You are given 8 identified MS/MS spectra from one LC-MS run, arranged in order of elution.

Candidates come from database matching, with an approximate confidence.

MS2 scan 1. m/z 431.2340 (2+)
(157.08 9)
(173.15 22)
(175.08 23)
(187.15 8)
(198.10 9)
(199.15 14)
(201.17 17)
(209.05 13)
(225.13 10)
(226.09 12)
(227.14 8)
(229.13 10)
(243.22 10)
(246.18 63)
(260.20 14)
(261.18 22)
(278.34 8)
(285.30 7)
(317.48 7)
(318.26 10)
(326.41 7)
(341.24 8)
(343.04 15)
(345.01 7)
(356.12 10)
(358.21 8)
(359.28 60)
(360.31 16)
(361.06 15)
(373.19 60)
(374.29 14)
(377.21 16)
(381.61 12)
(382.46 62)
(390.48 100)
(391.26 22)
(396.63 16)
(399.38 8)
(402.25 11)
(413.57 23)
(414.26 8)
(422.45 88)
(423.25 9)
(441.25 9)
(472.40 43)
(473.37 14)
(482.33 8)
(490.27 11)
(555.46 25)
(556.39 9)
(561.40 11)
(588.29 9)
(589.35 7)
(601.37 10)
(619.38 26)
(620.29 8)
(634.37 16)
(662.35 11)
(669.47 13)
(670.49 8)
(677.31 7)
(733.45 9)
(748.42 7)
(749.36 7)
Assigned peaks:
ion	m/z
y1	175.08
b2-18	225.13
b2-17	226.09
y2-17	229.13
b2	243.22
y2	246.18
y3-18	341.24
y3	359.28
y3 iso1	360.31
b3-17	373.19
b3-17 iso1	374.29
precursor-18^2	422.45
y4	472.40
y4 iso1	473.37
y5	619.38
y5 iso1	620.29
y6	733.45
Match: QNM(+15.99)LIAR (0.99)
PTMs: oxidation on M3

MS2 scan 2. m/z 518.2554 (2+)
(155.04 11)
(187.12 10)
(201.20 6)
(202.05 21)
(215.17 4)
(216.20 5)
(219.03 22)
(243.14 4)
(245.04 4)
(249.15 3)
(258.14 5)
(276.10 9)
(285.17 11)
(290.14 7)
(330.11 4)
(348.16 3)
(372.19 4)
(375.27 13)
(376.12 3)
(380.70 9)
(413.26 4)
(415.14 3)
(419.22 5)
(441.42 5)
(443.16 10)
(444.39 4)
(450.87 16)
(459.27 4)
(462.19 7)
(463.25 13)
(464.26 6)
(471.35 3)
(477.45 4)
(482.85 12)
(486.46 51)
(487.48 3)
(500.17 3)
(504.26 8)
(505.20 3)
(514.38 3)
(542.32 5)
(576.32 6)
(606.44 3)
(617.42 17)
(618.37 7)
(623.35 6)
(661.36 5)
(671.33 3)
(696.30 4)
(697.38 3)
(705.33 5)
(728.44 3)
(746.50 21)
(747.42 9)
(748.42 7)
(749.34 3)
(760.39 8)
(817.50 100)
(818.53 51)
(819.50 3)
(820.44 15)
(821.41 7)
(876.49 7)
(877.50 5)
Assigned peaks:
ion	m/z
b2-17	202.05
b2	219.03
y2-18	258.14
y2	276.10
b3	290.14
y3	375.27
y3 iso1	376.12
b4	419.22
y8^2	482.85
y4	504.26
y4 iso1	505.20
y5	617.42
y5 iso1	618.37
b6	661.36
y6-18	728.44
y6	746.50
y6 iso1	747.42
b7	760.39
y7	817.50
y7 iso1	818.53
Match: AM(+15.99)AEIEVEK (0.99)
PTMs: oxidation on M2

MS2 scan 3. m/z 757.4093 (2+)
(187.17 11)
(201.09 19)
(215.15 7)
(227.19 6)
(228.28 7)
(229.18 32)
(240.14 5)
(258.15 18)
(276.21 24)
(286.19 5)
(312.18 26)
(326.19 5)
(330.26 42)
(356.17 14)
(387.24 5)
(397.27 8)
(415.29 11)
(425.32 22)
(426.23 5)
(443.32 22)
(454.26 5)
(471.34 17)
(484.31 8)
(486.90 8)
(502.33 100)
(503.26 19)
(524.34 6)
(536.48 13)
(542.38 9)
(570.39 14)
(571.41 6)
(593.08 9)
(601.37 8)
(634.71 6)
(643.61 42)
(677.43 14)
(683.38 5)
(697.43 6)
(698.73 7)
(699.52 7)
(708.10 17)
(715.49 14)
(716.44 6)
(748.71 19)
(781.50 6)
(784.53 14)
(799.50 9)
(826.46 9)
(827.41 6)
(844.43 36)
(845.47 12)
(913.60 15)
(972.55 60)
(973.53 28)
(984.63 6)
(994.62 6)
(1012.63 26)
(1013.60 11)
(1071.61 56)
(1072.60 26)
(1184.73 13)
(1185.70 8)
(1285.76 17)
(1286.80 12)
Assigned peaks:
ion	m/z
a2	201.09
b2	229.18
y2-18	258.15
y2	276.21
b3-18	312.18
b3	330.26
y3-18	387.24
a4	415.29
b4-18	425.32
b4	443.32
y4-18	484.31
y8^2	486.90
y4	502.33
y4 iso1	503.26
b5-18	524.34
y9^2	536.48
b5	542.38
y10^2	593.08
y5	601.37
y11^2	643.61
y6-18	697.43
y12^2	708.10
y6	715.49
y6 iso1	716.44
precursor-18^2	748.71
b7-18	781.50
b7	799.50
y7-18	826.46
y7	844.43
y7 iso1	845.47
b8	913.60
y8	972.55
y8 iso1	973.53
a9	984.63
b9-18	994.62
b9	1012.63
b9 iso1	1013.60
y9	1071.61
y9 iso1	1072.60
y10	1184.73
y10 iso1	1185.70
y11	1285.76
y11 iso1	1286.80
Match: VETIVKENVPEEK (0.99)
PTMs: none

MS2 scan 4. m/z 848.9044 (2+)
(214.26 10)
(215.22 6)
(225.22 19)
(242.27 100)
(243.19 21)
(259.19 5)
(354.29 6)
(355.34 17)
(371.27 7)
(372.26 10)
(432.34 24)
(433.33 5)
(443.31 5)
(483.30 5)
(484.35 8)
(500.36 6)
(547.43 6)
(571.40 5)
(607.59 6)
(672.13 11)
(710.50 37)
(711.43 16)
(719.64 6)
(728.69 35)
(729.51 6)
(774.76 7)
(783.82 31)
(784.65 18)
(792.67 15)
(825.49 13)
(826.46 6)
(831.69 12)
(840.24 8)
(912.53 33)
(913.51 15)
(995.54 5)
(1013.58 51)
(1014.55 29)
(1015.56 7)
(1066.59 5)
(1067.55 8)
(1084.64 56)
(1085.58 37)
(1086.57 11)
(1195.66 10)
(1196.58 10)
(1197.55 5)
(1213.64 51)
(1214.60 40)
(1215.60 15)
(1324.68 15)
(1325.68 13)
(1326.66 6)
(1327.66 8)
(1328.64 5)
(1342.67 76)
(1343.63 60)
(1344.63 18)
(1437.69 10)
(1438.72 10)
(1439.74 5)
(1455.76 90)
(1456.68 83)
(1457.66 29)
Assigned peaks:
ion	m/z
a2	214.26
b2-17	225.22
b2	242.27
y2-17	259.19
b3	355.34
y3	432.34
y3 iso1	433.33
b4	484.35
y4	547.43
y10^2	607.59
y11^2	672.13
y5	710.50
y5 iso1	711.43
y12^2	728.69
y13^2	792.67
y6	825.49
y6 iso1	826.46
precursor-18^2	840.24
y7	912.53
y7 iso1	913.51
y8-18	995.54
y8	1013.58
y8 iso1	1014.55
y9-18	1066.59
y9-17	1067.55
y9	1084.64
y9 iso1	1085.58
y10-18	1195.66
y10-17	1196.58
y10-17 iso1	1197.55
y10	1213.64
y10 iso1	1214.60
y11-18	1324.68
y11	1342.67
y11 iso1	1343.63
y12-18	1437.69
y12-17	1438.72
y12-17 iso1	1439.74
y12	1455.76
y12 iso1	1456.68
Match: IQIEEATSDYDREK (0.99)
PTMs: none

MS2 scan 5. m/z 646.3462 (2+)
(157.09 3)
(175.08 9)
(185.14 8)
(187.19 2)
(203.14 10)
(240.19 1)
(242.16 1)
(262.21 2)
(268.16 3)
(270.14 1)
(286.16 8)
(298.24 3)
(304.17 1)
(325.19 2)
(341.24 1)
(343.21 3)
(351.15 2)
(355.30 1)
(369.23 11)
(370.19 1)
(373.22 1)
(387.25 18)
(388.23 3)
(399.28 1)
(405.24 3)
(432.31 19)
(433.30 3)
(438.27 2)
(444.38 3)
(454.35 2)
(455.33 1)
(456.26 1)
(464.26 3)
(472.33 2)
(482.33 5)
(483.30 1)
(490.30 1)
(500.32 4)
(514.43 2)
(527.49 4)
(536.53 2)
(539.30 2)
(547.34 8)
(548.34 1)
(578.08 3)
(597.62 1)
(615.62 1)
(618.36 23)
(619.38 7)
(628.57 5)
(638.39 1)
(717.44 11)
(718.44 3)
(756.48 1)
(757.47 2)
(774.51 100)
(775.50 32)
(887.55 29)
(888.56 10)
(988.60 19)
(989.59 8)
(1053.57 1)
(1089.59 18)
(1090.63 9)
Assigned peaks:
ion	m/z
y1-18	157.09
y1 or a2	175.08
b2-18	185.14
b2	203.14
y2	262.21
b3-18	286.16
b4-18	387.25
b4-18 iso1	388.23
b4	405.24
y4	432.31
y4 iso1	433.30
y9^2	444.38
b5-18	500.32
y5	547.34
y5 iso1	548.34
y6	618.36
y6 iso1	619.38
y7	717.44
y7 iso1	718.44
y8-17	757.47
y8	774.51
y8 iso1	775.50
y9	887.55
y9 iso1	888.56
y10	988.60
y10 iso1	989.59
y11	1089.59
y11 iso1	1090.63
Match: TTTTIGVADGLSR (0.99)
PTMs: none

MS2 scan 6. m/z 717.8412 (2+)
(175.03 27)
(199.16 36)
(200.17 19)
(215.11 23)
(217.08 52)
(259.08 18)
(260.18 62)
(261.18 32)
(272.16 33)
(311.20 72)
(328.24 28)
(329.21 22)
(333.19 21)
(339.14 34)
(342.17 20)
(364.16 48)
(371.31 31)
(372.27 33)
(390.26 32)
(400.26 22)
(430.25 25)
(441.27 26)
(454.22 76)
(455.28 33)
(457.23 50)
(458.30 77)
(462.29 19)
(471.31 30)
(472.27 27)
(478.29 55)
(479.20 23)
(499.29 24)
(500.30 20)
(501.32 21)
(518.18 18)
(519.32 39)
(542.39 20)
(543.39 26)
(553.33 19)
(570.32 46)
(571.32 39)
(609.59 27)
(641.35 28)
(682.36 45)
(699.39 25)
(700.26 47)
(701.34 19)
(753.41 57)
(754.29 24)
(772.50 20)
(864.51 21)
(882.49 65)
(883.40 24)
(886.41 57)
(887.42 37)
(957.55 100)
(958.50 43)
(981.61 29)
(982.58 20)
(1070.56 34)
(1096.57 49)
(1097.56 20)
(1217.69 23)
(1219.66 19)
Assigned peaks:
ion	m/z
a4	311.20
y3	333.19
b4	339.14
b5	454.22
y4	462.29
b6	553.33
y6 or b7	682.36
y7	753.41
y7 iso1	754.29
y8-18	864.51
y8	882.49
y8 iso1	883.40
y9	981.61
y9 iso1	982.58
y10	1096.57
y10 iso1	1097.56
Match: (-17.03)-QAGVDVEAGYESVK (0.98)
PTMs: cyclisation to pyroglutamate on the N-terminus

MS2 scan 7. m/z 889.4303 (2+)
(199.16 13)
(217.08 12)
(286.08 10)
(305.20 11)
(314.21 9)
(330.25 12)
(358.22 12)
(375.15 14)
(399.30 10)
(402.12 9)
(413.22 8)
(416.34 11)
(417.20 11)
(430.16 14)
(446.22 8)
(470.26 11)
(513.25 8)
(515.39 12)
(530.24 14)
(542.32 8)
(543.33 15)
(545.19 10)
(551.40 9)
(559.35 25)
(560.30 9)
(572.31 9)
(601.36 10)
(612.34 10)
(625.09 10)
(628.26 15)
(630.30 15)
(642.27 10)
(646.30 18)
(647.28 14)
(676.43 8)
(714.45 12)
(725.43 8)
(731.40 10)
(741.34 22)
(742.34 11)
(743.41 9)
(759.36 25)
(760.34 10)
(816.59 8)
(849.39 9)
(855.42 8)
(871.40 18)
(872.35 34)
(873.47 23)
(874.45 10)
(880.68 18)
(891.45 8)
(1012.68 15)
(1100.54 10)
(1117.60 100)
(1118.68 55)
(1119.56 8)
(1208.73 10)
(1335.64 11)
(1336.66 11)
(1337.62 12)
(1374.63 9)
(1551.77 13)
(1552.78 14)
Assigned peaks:
ion	m/z
a2	199.16
b3	314.21
y3-17	399.30
y3	416.34
y4-18 or b5-17	513.25
b5	530.24
y10^2	559.35
y11^2	625.09
y6-18 or b7-17	741.34
y6	759.36
y6 iso1	760.34
y7	816.59
y8-18	855.42
y8	873.47
y8 iso1	874.45
precursor-18^2	880.68
y10-17	1100.54
y10	1117.60
y10 iso1	1118.68
y12	1335.64
y12 iso1	1336.66
y14	1551.77
y14 iso1	1552.78
Match: IISESMPFGGNNDLQR (0.99)
PTMs: none

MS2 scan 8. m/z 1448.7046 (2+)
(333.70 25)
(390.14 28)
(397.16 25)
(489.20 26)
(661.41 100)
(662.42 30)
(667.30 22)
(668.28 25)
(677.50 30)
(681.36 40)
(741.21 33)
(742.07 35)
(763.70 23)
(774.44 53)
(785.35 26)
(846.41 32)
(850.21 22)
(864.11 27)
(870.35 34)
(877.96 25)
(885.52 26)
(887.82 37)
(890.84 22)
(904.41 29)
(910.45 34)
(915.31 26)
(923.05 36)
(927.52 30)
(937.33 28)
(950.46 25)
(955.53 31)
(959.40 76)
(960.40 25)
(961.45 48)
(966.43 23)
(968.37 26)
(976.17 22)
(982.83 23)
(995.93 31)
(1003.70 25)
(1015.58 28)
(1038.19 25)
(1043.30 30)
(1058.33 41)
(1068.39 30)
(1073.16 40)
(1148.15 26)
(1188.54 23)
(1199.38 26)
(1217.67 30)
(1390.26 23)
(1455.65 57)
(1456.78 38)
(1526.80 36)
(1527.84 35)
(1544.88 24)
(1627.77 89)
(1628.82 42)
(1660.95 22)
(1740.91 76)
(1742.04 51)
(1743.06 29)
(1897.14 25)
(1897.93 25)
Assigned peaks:
ion	m/z
b4	390.14
b5	489.20
y5	661.41
y5 iso1	662.42
y6	774.44
b9	885.52
y7	937.33
y8	1068.39
y12	1455.65
y12 iso1	1456.78
y13	1526.80
y13 iso1	1527.84
y14	1627.77
y14 iso1	1628.82
y15	1740.91
y15 iso1	1742.04
y17	1897.14
Match: STSNVDPLADGVLTAGTNDMYLPLEFR (0.90)
PTMs: none

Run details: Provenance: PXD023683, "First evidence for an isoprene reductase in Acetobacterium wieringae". Experimental condition: organism: enrichment culture (Acetobacterium wieringae and Comamonas sp.); material: cells; medium: H2/bicarbonate minimal medium; treatment: no isoprene; time: 10 days. The proteins underwent trypsin digestion. The spectra come from Orbitrap Fusion Lumos, and fragmentation was by HCD. Low-resolution MS/MS; allow 0.5 m/z on fragment masses.